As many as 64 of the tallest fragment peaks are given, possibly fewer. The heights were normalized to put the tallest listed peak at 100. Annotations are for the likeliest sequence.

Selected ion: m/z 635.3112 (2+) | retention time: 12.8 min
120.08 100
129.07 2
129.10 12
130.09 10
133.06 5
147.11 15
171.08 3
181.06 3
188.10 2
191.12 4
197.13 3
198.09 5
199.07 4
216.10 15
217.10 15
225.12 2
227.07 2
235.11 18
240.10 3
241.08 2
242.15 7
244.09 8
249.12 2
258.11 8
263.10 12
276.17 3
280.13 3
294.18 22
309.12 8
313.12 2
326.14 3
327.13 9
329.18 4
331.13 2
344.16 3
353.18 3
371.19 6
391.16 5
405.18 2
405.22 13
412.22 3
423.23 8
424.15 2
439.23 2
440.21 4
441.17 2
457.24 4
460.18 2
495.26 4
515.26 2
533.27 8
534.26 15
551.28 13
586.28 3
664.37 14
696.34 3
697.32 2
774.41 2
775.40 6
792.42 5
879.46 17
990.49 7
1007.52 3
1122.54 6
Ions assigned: [(147.11, "y(1)"), (294.18, "y(2)"), (423.23, "y(3)"), (551.28, "y(4)"), (664.37, "y(5)"), (792.42, "y(6)"), (879.46, "y(7)"), (1007.52, "y(8)"), (1122.54, "y(9)"), (263.10, "b(2)"), (391.16, "b(3)"), (129.10, "y(1)-H2O"), (130.09, "y(1)-NH3"), (276.17, "y(2)-H2O"), (405.22, "y(3)-H2O"), (533.27, "y(4)-H2O"), (534.26, "y(4)-NH3"), (774.41, "y(6)-H2O"), (775.40, "y(6)-NH3"), (990.49, "y(8)-NH3"), (460.18, "b(4)-H2O"), (235.11, "a(2)"), (188.10, "QS-CO internal"), (198.09, "QS-H2O internal"), (216.10, "QS internal"), (240.10, "QE-H2O internal"), (242.15, "QI internal"), (244.09, "DQ internal"), (258.11, "QE internal"), (313.12, "DQS-H2O internal"), (326.14, "QSQ-H2O internal"), (329.18, "SQI internal"), (331.13, "DQS internal"), (344.16, "QSQ internal"), (353.18, "IQE-H2O internal"), (371.19, "IQE internal"), (405.18, "QEF internal"), (457.24, "QSQI internal"), (120.08, "F immonium")]
First choice: FDQSQIQEFK
Match confidence: very strong
Modifications: none
Chemical formula: C57H84N14O19
Precursor error: +3.3 ppm
Explained intensity: 81%
Bonds covered: 9 of 9
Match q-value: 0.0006
Neutral mass: 1268.608 Da
Specificity: one end was not made by the enzyme
Order not shown by the fragments: none

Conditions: This sample is of Homo sapiens origin. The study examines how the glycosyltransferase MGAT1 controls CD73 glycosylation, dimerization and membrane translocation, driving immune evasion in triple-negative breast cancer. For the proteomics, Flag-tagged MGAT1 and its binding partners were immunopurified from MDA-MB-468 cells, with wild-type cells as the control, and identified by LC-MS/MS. Experimental condition: strain: MDA-MB-468; material: cell lysate; extract: anti-Flag immunopurification, on-bead digest. Enzyme: trypsin. Instrument: Q Exactive Plus; fragmentation: HCD.